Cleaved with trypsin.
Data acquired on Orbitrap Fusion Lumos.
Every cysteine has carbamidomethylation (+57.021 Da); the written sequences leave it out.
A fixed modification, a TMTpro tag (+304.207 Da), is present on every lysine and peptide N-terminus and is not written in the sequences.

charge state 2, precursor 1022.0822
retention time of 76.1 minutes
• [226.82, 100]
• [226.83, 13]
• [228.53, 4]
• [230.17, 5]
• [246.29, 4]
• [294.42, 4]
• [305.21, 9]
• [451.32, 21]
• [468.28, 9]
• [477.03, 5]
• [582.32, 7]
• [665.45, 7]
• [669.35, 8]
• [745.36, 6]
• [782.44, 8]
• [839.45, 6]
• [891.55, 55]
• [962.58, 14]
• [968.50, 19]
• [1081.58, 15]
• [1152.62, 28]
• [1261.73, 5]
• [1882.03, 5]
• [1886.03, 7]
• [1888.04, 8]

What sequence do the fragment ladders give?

Converting the precursor at m/z 1022.0822 (2+) to neutral mass gives 2042.150 Da.

y series | from C-terminus | start H2O + H+ (19.018):
y1 451.32: +432.30 = K(+304.21)
y3 665.45: +214.13 = tentatively L/I + T, order unknown
y5 891.55: +226.10 = tentatively E + P, order unknown
y6 962.58: +71.03 = A
y(n) 1261.73: +299.15 = tentatively L/I + W, order unknown
From the end of the y ladder to the whole peptide (MH+): 781.43 = a stretch that the mass alone does not identify

In the b series, reading runs from the N-terminus and begins at a proton (1.007):
b1 468.28: +467.27 = Y with the terminal +304.21
b2 582.32: +114.04 = N
b3 669.35: +87.03 = S
b4 782.44: +113.09 = L/I
b5 839.45: +57.01 = G
b6 968.50: +129.05 = E
b7 1081.58: +113.08 = L/I
b8 1152.62: +71.04 = A

What the steps support is YNSLGELA{226.10}{214.13}K; they leave the rest open. Leu and Ile weigh the same, so both are written L.

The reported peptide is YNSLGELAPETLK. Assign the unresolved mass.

Gap 226.10 -> PE (226.095)
Gap 214.13 -> TL (214.132)
Calculated mass 2042.155 Da; observed 2042.150 Da.

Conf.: 99%
Fragment ions: {"y1 +K": 451.32, "y3 +TL": 665.45, "y5 +PE": 891.55, "y6 +A": 962.58, "y9 +GEL": 1261.73, "b1 +Y": 468.28, "b2 +N": 582.32, "b3 +S": 669.35, "b4 +L": 782.44, "b5 +G": 839.45, "b6 +E": 968.50, "b7 +L": 1081.58, "b8 +A": 1152.62, "cleaved tag": 305.21}